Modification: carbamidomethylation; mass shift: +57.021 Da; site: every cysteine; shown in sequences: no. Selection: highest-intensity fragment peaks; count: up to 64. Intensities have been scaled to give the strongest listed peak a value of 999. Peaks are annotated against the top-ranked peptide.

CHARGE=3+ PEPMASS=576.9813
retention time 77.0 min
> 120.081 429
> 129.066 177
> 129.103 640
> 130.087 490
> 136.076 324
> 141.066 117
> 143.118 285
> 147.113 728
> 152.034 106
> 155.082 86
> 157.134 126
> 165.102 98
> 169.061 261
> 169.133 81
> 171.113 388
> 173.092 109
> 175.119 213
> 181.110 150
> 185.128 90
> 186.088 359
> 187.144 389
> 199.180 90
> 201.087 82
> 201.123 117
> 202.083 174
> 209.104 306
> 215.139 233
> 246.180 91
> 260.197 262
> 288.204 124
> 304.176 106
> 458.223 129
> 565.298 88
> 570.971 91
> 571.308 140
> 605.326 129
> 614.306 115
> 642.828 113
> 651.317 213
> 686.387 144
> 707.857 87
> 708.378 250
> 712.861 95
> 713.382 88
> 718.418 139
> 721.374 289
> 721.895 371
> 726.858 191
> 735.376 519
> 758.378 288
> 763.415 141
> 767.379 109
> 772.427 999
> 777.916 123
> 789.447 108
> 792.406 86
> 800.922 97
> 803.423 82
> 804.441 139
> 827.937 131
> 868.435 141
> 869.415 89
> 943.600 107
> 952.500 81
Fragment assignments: 147.113 [y(1) +K] | 260.197 [y(2) +L] | 686.387 [y(11)(2+)] | 721.895 [y(12)(2+) +A] | 772.427 [y(13)(2+) +T] | 186.088 [b(2) +GQ] | 614.306 [b(11)(2+)] | 735.376 [b(13)(2+) +LE] | 129.103 [y(1)-18] | 130.087 [y(1)-17] | 713.382 [y(12)-17(2+)] | 763.415 [y(13)-18(2+)] | 827.937 [y(14)-17(2+)] | 169.061 [b(2)-17] | 726.858 [b(13)-17(2+)] | 570.971 [prec-18(3+)] | 571.308 [prec-17(3+)]
Proposed peptide: GQTALRDEAERLELK, 0.90
Modifications: none
Chemical formula: C72H125N23O26
Calculated mass: 1727.9166 Da
Precursor error: +3.2 ppm
Intensity explained: 43%
Backbone bonds with an ion: 6 of 14
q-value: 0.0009
Observed mass: 1727.922 Da

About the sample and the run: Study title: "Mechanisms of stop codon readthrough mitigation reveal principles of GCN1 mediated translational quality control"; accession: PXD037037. Species listed for the study: Caenorhabditis elegans and Homo sapiens. Proteolysis: trypsin. Run on Q Exactive HF, fragmented with HCD.